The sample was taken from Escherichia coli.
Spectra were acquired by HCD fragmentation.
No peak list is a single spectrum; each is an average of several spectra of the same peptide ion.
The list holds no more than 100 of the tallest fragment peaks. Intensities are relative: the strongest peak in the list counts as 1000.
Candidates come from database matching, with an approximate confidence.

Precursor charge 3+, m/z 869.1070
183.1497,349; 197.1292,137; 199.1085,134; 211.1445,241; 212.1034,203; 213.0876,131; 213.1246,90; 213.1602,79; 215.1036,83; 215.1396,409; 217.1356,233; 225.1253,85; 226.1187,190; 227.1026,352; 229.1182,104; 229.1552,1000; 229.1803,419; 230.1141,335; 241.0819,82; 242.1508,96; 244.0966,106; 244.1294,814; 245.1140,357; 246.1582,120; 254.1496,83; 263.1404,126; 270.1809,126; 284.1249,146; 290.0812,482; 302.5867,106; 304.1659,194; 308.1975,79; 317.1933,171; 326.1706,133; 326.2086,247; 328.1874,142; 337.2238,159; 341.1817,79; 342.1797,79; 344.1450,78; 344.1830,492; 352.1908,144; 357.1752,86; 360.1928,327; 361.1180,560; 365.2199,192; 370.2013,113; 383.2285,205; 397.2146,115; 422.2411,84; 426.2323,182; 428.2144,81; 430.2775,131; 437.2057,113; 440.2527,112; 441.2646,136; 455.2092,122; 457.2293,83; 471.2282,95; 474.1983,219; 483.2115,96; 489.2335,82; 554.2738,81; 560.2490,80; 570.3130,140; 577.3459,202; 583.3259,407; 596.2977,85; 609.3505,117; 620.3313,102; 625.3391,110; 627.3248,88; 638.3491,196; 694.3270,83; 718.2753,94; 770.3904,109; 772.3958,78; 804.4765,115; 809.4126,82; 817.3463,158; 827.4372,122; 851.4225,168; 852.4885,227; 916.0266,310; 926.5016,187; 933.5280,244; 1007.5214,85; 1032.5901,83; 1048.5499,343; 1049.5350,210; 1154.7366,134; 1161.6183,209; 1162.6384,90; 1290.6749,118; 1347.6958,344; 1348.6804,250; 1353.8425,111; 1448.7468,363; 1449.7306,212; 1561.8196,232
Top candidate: DMALED[+43.9898]VLIITGELDENLFLAAR - 90%
PTMs: carboxylation on D6
Monoisotopic mass: 2604.2993 Da
Intensity explained: 18%
Taxon: Escherichia coli
Order not shown by the fragments: D1-E5, D6-I9, N17-L18, A22-R23
Labelled peaks:
246.1582  y2 +AR
317.1933  y3 +A
430.2775  y4 +L
577.3459  y5 +F
804.4765  y7 +NL
933.5280  y8 +E
1048.5499  y9 +D
1161.6183  y10 +L
1290.6749  y11 +E
1347.6958  y12 +G
1448.7468  y13 +T
1561.8196  y14 +I
560.2490  b5
772.3958  y14-H2O++
1162.6384  y10 isotope
1348.6804  y12 isotope
1449.7306  y13 isotope